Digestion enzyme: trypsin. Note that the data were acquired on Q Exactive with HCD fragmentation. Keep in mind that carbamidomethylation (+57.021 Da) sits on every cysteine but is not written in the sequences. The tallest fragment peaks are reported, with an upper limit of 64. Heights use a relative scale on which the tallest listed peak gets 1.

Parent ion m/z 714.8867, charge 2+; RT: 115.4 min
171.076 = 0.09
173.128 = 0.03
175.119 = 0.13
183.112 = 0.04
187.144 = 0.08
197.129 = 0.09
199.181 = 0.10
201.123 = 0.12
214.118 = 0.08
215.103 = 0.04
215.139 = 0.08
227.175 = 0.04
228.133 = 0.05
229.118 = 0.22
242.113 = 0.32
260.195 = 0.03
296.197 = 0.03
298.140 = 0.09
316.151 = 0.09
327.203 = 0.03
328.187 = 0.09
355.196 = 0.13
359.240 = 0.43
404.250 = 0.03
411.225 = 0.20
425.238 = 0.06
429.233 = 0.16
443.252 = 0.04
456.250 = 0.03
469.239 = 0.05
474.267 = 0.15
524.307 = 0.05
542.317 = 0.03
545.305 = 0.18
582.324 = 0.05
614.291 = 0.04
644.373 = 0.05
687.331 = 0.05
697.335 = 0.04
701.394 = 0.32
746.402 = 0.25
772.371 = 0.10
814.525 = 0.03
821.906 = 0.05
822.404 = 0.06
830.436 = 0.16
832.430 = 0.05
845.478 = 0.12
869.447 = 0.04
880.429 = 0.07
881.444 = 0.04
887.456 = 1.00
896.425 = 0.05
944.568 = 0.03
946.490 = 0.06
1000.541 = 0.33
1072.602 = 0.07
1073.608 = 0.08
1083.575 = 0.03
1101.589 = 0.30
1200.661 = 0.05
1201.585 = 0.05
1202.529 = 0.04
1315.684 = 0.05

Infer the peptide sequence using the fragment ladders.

Precursor m/z 714.8867, charge 2+, neutral mass 1427.759 Da.

y ladder from the C-terminus, baseline water + proton = 19.018:
y1 175.119: +156.101 = R
y3 359.240: +184.121 = a gap consistent with A + L/I
y4 474.267: +115.027 = possibly D
y5 545.305: +71.038 = A
y6 644.373: +99.068 = V
y7 701.394: +57.021 = G
y8 830.436: +129.042 = E
y9 887.456: +57.020 = G
y10 1000.541: +113.085 = L/I
y11 1101.589: +101.048 = T
y12 1200.661: +99.072 = V
y13 1315.684: +115.023 = D
From the end of the y ladder to the whole peptide (MH+): 113.08 = L/I

Reading the b ions from the N-terminus, with a proton (1.007) as the start:
b2 229.118: +228.111 = a gap consistent with D + L/I, or E + V, or M + P
b3 328.187: +99.069 = V
b4 429.233: +101.046 = T
b5 542.317: +113.084 = L/I

These singly charged ions give only part of the sequence: LDVTLGEGVA[115.027 Da][184.121 Da]R. Mass does not tell L from I, so L stands for either.

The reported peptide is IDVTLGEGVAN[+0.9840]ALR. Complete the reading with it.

115.027: N[+0.9840], 115.027 by calculation
184.121: AL, 184.121 by calculation
Its calculated mass is 1427.762 Da, and the precursor gives 1427.759.

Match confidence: almost certain
Fragment assignments: 175.119 (y1), 187.144 (TL-CO internal), 197.129 (TL-H2O internal), 201.123 (a2), 215.103 (DV internal), 215.139 (TL internal), 228.133 (GVA internal), 229.118 (b2), 298.140 (DVT-H2O internal), 316.151 (DVT internal), 328.187 (b3), 359.240 (y3), 411.225 (b4-H2O), 429.233 (b4), 474.267 (y4), 524.307 (b5-H2O), 542.317 (b5), 545.305 (y5), 644.373 (y6), 701.394 (y7), 830.436 (y8), 869.447 (y9-H2O), 887.456 (y9), 1000.541 (y10), 1083.575 (y11-H2O), 1101.589 (y11), 1200.661 (y12), 1315.684 (y13)